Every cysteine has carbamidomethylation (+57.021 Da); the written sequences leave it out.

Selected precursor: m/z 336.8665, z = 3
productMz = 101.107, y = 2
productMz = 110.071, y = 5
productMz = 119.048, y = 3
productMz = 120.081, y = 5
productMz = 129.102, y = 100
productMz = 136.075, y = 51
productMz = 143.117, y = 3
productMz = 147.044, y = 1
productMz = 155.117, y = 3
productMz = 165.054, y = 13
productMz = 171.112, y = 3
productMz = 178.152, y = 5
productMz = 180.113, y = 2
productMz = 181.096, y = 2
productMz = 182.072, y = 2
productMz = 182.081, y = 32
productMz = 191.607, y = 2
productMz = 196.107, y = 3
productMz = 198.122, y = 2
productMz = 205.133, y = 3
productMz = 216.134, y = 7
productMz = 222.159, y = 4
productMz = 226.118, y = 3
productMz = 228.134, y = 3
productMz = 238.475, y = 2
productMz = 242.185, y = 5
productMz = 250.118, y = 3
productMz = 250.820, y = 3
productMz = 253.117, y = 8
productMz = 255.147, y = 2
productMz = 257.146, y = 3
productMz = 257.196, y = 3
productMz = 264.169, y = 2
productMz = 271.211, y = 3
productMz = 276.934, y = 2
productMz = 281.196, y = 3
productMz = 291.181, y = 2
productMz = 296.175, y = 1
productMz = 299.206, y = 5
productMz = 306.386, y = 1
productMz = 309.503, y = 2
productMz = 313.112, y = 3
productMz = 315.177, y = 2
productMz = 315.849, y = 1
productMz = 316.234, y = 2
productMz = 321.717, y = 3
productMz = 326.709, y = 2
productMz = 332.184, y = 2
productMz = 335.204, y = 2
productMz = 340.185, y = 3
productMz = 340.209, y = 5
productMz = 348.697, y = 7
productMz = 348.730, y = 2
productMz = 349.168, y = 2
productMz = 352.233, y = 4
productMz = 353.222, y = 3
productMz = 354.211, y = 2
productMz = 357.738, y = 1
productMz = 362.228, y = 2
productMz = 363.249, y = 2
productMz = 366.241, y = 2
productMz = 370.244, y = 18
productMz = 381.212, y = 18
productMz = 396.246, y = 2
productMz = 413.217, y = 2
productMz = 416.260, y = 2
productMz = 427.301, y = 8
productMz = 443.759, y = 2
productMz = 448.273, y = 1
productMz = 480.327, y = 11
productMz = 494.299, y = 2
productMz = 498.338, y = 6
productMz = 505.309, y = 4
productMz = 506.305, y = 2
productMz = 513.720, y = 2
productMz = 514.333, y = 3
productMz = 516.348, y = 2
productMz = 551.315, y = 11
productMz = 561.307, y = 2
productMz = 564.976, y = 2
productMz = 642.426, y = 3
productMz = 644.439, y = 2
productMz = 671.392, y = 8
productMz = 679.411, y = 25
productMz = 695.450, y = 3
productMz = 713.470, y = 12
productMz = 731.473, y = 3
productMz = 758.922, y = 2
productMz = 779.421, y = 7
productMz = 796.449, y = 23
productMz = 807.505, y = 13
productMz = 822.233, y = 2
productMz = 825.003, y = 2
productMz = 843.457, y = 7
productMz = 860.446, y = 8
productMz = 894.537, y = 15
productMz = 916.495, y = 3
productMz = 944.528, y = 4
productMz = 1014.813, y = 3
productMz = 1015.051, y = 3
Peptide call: NSKKGLKAY
Estimated confidence: very high, 98%
Mods: none
Chemical formula: C45H77N13O13
Intensity explained: 35%
Neutral mass: 1007.578 Da
Order not shown by the fragments: none
What each peak is:
- imm K, 101.107
- imm Y, 136.075
- y1, 182.081
- y2, 253.117
- internal KGL, 299.206
- y6^2, 340.209
- internal GLKA, 370.244
- y3, 381.212
- internal KKGL, 427.301
- y4, 494.299
- y5, 551.315
- y6, 679.411
- y7, 807.505
- y8, 894.537

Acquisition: Recorded for this sample: organism: Homo sapiens infected with Mycobacterium bovis BCG; strain: THP-1; material: macrophage-like cells (PMA-differentiated); treatment: infection with BCG-GFP; extract: HLA class I-bound peptides (W6/32 immunoprecipitation); fraction: pooled even HPLC fractions. The experiment did not involve protease digestion of the sample. Acquisition instrument: Orbitrap Fusion Lumos.